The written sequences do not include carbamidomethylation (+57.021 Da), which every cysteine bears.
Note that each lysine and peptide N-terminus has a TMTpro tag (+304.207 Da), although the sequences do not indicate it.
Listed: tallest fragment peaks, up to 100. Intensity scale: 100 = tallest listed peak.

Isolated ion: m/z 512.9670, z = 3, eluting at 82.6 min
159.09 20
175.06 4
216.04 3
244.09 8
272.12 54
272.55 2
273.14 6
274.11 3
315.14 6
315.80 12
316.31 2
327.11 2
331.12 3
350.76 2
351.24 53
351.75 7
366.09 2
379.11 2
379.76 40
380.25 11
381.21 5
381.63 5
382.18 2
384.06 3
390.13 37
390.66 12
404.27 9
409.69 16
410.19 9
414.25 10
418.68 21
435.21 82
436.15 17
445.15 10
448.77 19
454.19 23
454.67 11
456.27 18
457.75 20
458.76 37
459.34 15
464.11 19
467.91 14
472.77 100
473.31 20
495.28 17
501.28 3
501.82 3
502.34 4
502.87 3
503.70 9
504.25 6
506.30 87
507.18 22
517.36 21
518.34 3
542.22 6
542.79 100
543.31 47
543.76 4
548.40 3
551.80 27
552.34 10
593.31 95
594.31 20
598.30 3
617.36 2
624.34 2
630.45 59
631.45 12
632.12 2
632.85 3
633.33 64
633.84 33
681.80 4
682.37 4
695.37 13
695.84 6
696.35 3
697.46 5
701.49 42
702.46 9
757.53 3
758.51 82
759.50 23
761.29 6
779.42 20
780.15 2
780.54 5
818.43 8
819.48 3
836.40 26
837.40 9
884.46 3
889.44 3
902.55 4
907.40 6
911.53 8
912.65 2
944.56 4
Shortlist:
#1 VIIAGWSAYPR, probability 90%
Modified residues: only the fixed ones
Calculated mass: 1535.8785 Da
Error: +0.4 ppm
Measured neutral mass: 1535.879 Da
Ion assignments: immonium W (159.09) | y1 (175.06) | y2 (272.12) | b5^2+ (379.76) | y6^2+ (390.13) | b1 (404.27) | y7^2+ (418.68) | y3 (435.21) | y3 iso1 (436.15) | y8^2+ (454.19) | b6^2+ (472.77) | y4 (506.30) | y4 iso1 (507.18) | b2 (517.36) | b2 iso1 (518.34) | b8-H2O^2+ (542.79) | b8^2+ (551.80) | y5 (593.31) | y5 iso1 (594.31) | b3 (630.45) | b3 iso1 (631.45) | b9^2+ (633.33) | b4 (701.49) | b4 iso1 (702.46) | b5 (758.51) | b5 iso1 (759.50) | y6 (779.42) | y7-H2O (818.43) | y7-H2O iso1 (819.48) | y7 (836.40) | y7 iso1 (837.40) | y8-H2O (889.44) | y8 (907.40) | b6 (944.56)

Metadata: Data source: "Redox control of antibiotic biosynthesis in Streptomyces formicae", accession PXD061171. Biological source: Streptomyces formicae. Proteins were cut into peptides with trypsin. For these measurements the instrument was Orbitrap Eclipse and fragmentation was done by CID. Low-resolution MS/MS; allow 0.5 m/z on fragment masses.